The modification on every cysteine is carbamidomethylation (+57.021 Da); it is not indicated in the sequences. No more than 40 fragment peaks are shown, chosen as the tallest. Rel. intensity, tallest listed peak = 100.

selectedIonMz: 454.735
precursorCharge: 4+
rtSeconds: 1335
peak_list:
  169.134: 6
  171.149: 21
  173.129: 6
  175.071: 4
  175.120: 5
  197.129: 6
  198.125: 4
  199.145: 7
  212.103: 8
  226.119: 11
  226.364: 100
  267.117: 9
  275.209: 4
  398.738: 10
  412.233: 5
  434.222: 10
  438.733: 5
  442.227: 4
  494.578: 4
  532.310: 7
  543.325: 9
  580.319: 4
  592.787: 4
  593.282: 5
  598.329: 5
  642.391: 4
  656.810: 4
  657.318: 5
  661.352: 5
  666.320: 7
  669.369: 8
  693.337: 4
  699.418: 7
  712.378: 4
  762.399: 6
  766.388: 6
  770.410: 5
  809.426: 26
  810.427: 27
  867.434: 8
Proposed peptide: VSTIFSSSSCKLSGLSR
Assignment confidence: 55%
Close rivals: nothing close
Annotated peaks: 175.12: y1, 592.79: b11^2+

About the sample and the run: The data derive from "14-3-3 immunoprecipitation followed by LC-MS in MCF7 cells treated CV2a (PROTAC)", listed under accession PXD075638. The sample was prepared from Homo sapiens. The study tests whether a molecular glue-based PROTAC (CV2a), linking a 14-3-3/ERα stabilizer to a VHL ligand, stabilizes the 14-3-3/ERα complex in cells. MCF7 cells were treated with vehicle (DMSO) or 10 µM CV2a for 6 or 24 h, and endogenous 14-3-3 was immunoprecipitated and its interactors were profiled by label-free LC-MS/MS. The sample: strain: MCF7; material: cells; extract: pan-14-3-3 immunoprecipitation. The sample was digested using trypsin. Instrument used: Orbitrap Exploris 480. Fragmentation used: HCD.